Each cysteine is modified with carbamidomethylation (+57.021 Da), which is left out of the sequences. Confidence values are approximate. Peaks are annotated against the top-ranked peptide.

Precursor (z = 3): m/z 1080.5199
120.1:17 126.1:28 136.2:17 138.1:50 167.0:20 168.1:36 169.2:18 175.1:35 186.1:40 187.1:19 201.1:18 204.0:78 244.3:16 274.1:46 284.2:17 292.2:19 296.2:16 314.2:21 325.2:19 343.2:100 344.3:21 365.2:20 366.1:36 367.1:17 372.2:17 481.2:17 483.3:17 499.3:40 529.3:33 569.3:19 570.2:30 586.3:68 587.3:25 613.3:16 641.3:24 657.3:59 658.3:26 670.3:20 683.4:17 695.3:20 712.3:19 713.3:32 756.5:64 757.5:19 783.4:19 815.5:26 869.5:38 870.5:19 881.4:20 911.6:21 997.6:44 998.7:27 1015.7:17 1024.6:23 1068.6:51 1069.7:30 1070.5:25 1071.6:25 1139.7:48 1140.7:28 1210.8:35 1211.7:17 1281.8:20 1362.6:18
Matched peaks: 175.1 [y1], 343.2 [y3], 529.3 [y4], 586.3 [y5], 657.3 [y6], 756.5 [y7], 869.5 [y8], 997.6 [y9], 499.3 [y9++], 1068.6 [y10], 1139.7 [y11], 1210.8 [y12], 1281.8 [y13], 641.3 [y13++], 1015.7 [b21++], 325.2 [y3-H2O], 713.3 [b8-H3PO4], 881.4 [b10-H3PO4], 569.3 [b6-H2O or y5-NH3], 1362.6 [y28++ or b15-H3PO4], 658.3 [y6 isotope], 757.5 [y7 isotope], 870.5 [y8 isotope], 998.7 [y9 isotope], 1069.7 [y10 isotope], 1140.7 [y11 isotope], 1211.7 [y12 isotope]
Shortlist:
#1 TLDGEAGS[Phospho]PAGPDVLPTDGQAAAAQLVAGWPAR (80%)
#2 TLDGEAGSPAGPDVLPT[Phospho]DGQAAAAQLVAGWPAR (10%)
#3 T[Phospho]LDGEAGSPAGPDVLPTDGQAAAAQLVAGWPAR (5%)
The doubt is over which residue is modified.
Source protein: Disabled homolog 2-interacting protein (DAB2IP, Q5VWQ8) | Location: 756-788 | Species: Homo sapiens | Measured neutral mass: 3238.538 Da

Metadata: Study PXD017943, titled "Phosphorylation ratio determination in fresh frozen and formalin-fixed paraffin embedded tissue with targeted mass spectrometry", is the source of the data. The sample under study is from Homo sapiens. Sample conditions: material: fresh frozen brain tissue; clinical group: normal brain. Tandem mass spectra were obtained on Orbitrap Fusion Lumos. Low-resolution MS/MS; allow 0.5 m/z on fragment masses.